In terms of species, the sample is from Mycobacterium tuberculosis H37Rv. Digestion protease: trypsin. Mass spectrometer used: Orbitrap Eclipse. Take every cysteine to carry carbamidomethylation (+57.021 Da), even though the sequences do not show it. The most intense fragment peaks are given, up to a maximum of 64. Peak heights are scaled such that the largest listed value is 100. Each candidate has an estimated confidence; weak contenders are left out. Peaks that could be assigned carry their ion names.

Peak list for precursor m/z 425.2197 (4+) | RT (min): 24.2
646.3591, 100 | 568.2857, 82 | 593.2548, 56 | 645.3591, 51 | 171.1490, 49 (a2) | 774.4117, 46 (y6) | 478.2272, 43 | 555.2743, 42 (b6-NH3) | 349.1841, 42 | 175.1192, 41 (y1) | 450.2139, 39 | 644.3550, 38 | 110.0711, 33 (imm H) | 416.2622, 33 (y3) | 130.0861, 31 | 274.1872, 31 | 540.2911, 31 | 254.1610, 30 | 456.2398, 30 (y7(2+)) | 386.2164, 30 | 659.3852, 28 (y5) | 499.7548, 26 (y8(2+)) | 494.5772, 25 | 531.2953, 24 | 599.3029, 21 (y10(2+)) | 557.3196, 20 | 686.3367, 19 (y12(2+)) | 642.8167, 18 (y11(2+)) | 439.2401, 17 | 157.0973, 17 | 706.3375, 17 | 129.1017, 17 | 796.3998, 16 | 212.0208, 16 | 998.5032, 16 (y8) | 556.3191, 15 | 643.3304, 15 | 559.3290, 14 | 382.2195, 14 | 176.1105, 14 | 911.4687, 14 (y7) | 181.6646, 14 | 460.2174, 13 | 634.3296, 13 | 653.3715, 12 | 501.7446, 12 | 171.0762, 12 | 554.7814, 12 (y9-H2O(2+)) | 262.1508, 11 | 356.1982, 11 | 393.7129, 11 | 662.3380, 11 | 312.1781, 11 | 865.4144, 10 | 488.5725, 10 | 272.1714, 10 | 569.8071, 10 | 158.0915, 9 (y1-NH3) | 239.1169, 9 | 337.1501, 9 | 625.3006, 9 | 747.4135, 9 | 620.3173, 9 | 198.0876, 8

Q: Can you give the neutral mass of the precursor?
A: A neutral mass of 1696.850 Da follows from (m/z − 1.00728) × 4.

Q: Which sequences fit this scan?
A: VVQSSAQSHDKDLQR
Confidence in the match: 99%
Another precursor seems to contribute: RPQGELDESSR (3+, m/z 425.21): b2 254.16, y2 262.15, y3 349.18, b3 382.22, b4 439.24, y4 478.23, b5 568.29, y5 593.25, y6 706.34, b7 796.40